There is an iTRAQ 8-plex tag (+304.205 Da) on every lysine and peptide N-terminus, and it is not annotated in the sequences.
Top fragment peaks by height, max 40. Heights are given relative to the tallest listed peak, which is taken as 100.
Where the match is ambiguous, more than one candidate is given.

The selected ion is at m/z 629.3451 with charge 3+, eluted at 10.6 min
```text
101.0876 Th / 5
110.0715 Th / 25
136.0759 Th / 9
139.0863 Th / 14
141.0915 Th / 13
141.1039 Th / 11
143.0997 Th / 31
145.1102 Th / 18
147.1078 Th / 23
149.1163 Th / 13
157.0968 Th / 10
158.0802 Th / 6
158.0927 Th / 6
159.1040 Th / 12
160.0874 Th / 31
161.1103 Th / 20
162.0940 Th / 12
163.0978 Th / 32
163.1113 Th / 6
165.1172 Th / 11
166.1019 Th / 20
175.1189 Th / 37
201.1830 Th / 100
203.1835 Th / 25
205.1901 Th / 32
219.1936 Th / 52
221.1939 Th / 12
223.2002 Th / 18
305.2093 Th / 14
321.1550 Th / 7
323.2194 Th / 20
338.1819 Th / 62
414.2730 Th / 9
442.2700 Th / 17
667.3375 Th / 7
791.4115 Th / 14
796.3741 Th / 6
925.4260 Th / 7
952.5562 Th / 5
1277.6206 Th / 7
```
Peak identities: 175.12 y1 +R, 338.18 y2 +Y, 667.34 y5 +LSE, 796.37 y6 +E, 925.43 y7 +E, 442.27 b1 +H, 158.09 y1-NH3, 321.16 y2-NH3, 414.27 a1, 110.07 Imm-H, 136.08 Imm-Y, 305.21 tag ion
Best match: HSKEELSEYR
Reliability: near certain
Monoisotopic mass: 1885.0155 Da | Matched intensity: 27% | Bonds covered: 6 of 9 | From protein: Neuronal intermediate filament family member 1 (A0A3Q1FXX1) | Residues: 306-315 | Protein's organism: Acanthochromis polyacanthus | Observed mass: 1885.013 Da | Residues the ladder does not order: S2-K3, L6-E8

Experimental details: organism=Acanthochromis polyacanthus. The sample: material: whole brain; time: juvenile, 5 weeks old; extract: protein, tryptic peptides, SCX fractionated; mixed channels: control and elevated CO2 (short-term, long-term, inter-generational) for sensitive and tolerant parental phenotypes. The protein sample was treated with trypsin for digestion. The measurements were made on Q Exactive HF.